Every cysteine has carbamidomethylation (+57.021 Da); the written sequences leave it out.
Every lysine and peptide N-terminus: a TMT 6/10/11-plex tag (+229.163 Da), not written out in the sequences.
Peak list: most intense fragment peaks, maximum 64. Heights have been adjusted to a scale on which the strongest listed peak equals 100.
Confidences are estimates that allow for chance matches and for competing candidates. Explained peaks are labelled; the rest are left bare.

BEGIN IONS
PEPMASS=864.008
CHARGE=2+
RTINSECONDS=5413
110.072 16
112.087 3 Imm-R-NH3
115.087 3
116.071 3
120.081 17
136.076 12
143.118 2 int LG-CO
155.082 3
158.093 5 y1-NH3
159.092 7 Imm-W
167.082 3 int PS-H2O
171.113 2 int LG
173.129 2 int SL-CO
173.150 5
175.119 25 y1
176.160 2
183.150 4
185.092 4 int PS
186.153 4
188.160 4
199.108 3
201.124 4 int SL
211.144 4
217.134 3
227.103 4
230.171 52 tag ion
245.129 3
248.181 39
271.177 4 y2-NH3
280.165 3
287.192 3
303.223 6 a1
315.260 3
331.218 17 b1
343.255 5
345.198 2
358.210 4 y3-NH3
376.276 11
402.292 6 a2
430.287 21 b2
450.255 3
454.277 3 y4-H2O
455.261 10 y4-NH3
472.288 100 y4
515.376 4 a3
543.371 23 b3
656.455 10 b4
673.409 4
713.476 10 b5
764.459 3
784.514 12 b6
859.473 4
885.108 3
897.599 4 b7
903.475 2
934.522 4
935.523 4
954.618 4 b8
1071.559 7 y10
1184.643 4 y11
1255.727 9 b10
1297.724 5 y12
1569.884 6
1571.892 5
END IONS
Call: TVLLGALGWDPSLR, probability 99%
PTMs: only the fixed ones; Formula: C77[13C]4H132N19[15N]O21; Cleavages seen: 10 of 13; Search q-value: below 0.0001; Protein: Glutathione S-transferase (Synpcc7942_0788, Q31Q49); Location: 107-120; Protein's organism: Synechococcus elongatus; Precursor neutral mass: 1726.001 Da; Residues whose order the peaks leave open: W9-D10, P11-L13

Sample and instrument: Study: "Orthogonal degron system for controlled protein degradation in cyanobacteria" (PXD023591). The sample comes from Synechococcus elongatus PCC 7942 = FACHB-805. Experimental condition: strain: PCC 7942; method: TMT labelling, nanoLC-MS/MS Q Exactive HF-X, HCD DDA; mixed conditions: uninduced, 2 h induced, 4 h induced degron system (3 replicates each). Cleaved with trypsin.